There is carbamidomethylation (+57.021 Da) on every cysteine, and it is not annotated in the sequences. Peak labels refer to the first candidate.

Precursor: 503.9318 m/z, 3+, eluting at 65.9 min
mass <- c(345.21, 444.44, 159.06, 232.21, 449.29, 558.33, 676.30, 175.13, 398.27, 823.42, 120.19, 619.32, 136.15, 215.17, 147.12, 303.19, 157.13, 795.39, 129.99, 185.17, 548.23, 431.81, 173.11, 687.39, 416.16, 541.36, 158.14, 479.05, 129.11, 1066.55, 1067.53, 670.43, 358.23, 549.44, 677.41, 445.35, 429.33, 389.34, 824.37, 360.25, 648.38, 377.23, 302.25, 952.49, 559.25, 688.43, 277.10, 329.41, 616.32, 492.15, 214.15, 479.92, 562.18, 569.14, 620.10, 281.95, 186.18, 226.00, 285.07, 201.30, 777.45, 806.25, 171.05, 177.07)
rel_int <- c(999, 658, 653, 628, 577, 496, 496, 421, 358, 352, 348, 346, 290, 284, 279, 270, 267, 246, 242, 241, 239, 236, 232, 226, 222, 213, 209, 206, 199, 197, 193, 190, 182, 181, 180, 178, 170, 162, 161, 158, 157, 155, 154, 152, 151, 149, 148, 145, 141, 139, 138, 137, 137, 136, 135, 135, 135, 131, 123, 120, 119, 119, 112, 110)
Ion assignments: 120.19 F immonium, 136.15 Y immonium, 157.13 y1-H2O, 173.11 y3++, 175.13 y1, 214.15 y2-H2O, 215.17 y2-NH3, 232.21 y2, 345.21 y3, 377.23 b3, 444.44 y4, 445.35 y4 13C, 541.36 y5-NH3, 558.33 y5, 559.25 y5 13C, 619.32 b5, 676.30 b6, 677.41 b6 13C, 687.39 y6, 823.42 b7, 824.37 b7 13C, 952.49 b8, 1066.55 b9
Matches:
1) GYRLEGFENVLGR, probability 99%
Chemical formula: C67H104N20O20 | Error: -0.0 ppm | Cleavages seen: 9 of 12 | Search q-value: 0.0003 | Protein match: Acetyltransferase, GNAT family (MSMEI_0973, I7FF19) | Location: 116-128 | Species: Mycolicibacterium smegmatis | Neutral mass: 1508.774 Da

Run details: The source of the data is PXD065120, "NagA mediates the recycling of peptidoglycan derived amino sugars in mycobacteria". The specimen is from Mycolicibacterium smegmatis. Recorded for this sample: material: whole cells; medium: Middlebrook 7H9; time: mid-exponential phase (OD600 0.8); genotype: nagA deletion mutant. Peptides were generated by digestion with trypsin. The instrument in this experiment was Orbitrap Fusion. Fragment m/z values are accurate only to about 0.5.